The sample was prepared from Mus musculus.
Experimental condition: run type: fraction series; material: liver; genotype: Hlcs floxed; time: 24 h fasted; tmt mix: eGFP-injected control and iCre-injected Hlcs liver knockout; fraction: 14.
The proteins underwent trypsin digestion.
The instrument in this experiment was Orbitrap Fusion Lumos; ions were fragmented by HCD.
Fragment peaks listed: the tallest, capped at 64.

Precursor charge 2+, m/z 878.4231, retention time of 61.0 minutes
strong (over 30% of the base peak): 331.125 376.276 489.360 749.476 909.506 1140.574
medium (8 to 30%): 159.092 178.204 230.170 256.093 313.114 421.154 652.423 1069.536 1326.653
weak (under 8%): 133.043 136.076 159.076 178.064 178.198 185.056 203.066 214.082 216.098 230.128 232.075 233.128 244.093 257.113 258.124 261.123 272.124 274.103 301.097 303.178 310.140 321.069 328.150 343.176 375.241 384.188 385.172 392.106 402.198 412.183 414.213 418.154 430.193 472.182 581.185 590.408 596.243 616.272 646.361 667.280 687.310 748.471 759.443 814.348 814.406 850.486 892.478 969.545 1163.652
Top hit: DSAGVWAC[+57.0215]C[+57.0215]PYLK[+229.1629] [0.99]
PTMs: carbamidomethylation on C8, carbamidomethylation on C9 and a TMT 6/10/11-plex tag on K13 | Bond coverage: 11 of 12 | Protein match: Progranulin (Grn, P28798) | Protein's organism: Mus musculus | Order taken from the database: D1-S2
Peak annotations: 749.476 y4, 376.276 y1, 331.125 b4, 909.506 y5, 489.360 y2, 1140.574 y7, 1069.536 y6, 230.170 cleaved tag, 256.093 b3-H2O, 159.092 imm(W), 1326.653 y8, 652.423 y3, 421.154 int C[+57.0215]PY, 313.114 b4-H2O, 402.198 a5, 430.193 b5, 418.154 int WAC[+57.0215], 133.043 imm(C(cam)), 185.056 b2-H2O, 258.124 int WA, 321.069 int C[+57.0215]C[+57.0215], 274.103 b3, 136.076 imm(Y), 687.310 b7, 414.213 int AGVW, 616.272 b6, 412.183 b5-H2O, 203.066 b2, 261.123 int PY, 216.098 int SAG, 343.176 int GVW, 892.478 y5-NH3, 233.128 int PY-CO, 230.128 int WA-CO, 392.106 int AC[+57.0215]C[+57.0215], 159.076 int SA, 581.185 int C[+57.0215]C[+57.0215]PY, 232.075 int AC[+57.0215]